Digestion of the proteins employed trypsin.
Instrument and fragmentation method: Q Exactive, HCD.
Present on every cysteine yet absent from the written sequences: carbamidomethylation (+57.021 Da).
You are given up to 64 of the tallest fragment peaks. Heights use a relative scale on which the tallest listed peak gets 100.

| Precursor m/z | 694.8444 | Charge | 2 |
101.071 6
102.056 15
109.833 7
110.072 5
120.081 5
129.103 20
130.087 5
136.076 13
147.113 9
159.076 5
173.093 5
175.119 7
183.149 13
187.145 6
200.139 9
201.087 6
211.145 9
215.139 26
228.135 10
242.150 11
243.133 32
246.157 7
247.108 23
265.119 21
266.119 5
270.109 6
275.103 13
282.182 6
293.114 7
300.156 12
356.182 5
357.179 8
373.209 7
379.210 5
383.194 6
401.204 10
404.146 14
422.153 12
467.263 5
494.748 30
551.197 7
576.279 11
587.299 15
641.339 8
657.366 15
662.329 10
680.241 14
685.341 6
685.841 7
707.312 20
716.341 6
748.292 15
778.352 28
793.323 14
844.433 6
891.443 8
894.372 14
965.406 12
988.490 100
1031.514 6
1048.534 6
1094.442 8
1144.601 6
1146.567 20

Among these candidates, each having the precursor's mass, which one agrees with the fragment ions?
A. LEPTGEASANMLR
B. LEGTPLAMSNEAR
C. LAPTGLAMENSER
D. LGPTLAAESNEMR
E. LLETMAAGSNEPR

Pick B, LEGTPLAMSNEAR. The number of matched b and y ions is 4 for A, 12 for B, 2 for C, 1 for D and 3 for E.

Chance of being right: 99%
Labelled peaks: y1 (175.119), y2 (246.157), y5 (576.279), y6 (707.312), y7 (778.352), y8 (891.443), y9 (988.490), y9++ (494.748), y11 (1146.567), b2 (243.133), b3 (300.156), b4 (401.204), b4-H2O (383.194), a2 (215.139), a4 (373.209), precursor-H2O++ (685.841), internal GT (159.076), internal EA-CO (173.093), internal PL-CO (183.149), internal EA (201.087), internal PL (211.145), internal PLA (282.182), Imm-E (102.056)